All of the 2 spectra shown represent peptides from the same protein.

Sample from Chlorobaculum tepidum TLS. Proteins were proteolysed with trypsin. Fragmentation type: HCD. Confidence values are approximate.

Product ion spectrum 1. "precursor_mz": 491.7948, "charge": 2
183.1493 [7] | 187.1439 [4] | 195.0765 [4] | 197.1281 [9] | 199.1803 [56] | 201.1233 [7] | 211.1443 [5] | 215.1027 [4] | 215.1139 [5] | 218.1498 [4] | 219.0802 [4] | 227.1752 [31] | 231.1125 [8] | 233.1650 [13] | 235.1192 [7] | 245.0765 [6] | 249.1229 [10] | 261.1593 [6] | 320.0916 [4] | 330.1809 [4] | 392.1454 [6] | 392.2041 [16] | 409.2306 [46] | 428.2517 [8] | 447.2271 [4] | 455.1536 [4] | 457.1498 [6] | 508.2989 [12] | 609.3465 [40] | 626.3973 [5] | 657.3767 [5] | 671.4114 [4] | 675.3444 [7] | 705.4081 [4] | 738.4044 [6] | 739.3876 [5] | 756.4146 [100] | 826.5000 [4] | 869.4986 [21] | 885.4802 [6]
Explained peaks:
* 409.2306 = y3
* 508.2989 = y4
* 609.3465 = y5
* 756.4146 = y6
* 869.4986 = y7
* 227.1752 = b2
* 671.4114 = b6
* 392.2041 = y3-NH3
* 738.4044 = y6-H2O
* 739.3876 = y6-NH3
* 199.1803 = a2
* 197.1281 = internal VP
* 201.1233 = internal TV
* 231.1125 = internal FT-H2O
* 233.1650 = internal LF-CO
* 235.1192 = internal PH
* 249.1229 = internal FT
* 261.1593 = internal LF
Top candidate: ILFTVPHR
Confidence in the match: very high, 99%

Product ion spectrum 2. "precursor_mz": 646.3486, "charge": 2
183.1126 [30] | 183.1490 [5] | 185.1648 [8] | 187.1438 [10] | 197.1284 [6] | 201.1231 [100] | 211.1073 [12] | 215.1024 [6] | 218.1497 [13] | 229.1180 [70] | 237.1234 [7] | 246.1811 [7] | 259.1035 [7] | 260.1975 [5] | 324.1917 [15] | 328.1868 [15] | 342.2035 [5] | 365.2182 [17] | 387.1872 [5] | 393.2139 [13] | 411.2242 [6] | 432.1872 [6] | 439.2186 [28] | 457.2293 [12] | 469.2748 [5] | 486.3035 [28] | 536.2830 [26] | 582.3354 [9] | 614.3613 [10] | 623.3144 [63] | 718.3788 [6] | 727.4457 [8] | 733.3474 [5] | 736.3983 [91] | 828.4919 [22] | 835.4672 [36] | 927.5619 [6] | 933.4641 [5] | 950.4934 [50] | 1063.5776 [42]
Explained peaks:
* 218.1497 = y2
* 365.2182 = y3
* 536.2830 = y5
* 623.3144 = y6
* 736.3983 = y7
* 835.4672 = y8
* 950.4934 = y9
* 1063.5776 = y10
* 229.1180 = b2
* 342.2035 = b3
* 457.2293 = b4
* 933.4641 = y9-NH3
* 211.1073 = b2-H2O
* 324.1917 = b3-H2O
* 439.2186 = b4-H2O
* 201.1231 = a2
* 215.1024 = internal DV
* 259.1035 = internal SGN
* 328.1868 = internal VLD
Top candidate: EVLDVLSGNFAK
Confidence in the match: very high, 99%

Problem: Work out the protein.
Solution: Molybdenum ABC transporter, periplasmic molybdenum-binding protein (modA-2, Q8KC81).

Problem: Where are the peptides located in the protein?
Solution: EVLDVLSGNFAK (36-47), ILFTVPHR (196-203).

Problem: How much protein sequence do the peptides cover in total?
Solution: The protein has 248 residues and they cover 20 of them (8%).